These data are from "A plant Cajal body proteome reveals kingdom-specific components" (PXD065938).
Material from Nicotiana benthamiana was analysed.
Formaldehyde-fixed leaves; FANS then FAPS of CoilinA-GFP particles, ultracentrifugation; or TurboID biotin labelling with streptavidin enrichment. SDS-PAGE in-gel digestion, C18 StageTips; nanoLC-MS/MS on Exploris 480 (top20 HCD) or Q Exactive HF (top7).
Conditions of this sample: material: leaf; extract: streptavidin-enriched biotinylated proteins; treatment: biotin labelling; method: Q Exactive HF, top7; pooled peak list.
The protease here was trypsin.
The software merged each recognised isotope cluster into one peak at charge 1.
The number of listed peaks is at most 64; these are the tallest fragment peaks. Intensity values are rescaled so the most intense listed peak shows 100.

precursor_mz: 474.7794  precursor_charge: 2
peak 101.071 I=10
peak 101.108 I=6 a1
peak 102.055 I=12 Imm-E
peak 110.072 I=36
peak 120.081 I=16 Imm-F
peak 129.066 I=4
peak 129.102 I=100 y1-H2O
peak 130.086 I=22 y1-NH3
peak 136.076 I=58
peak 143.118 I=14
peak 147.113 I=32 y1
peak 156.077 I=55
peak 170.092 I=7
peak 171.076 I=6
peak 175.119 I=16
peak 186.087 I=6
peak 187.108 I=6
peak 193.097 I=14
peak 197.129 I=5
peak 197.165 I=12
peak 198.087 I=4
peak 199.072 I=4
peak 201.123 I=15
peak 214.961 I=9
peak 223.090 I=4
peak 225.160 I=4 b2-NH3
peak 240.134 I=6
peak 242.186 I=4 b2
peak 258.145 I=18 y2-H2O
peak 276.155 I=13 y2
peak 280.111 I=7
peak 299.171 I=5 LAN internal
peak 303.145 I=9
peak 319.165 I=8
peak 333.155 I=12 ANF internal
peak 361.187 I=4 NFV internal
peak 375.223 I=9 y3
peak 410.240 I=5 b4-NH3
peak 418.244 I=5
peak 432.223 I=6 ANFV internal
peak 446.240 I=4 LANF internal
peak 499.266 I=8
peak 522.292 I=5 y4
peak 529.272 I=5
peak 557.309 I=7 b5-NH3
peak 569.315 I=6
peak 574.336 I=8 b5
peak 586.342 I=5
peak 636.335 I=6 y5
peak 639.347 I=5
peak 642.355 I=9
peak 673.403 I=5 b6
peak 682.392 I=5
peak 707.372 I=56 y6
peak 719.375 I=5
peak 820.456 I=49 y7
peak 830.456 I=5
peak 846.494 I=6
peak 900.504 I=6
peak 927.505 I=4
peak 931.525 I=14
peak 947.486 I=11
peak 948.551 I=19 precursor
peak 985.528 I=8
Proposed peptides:
  KLANFVEK (0.99)
Modified residues: none | Matched intensity: 50% | Bond coverage: 7 of 7 | Neutral mass: 947.544 Da | Order not fixed by the main ion series: none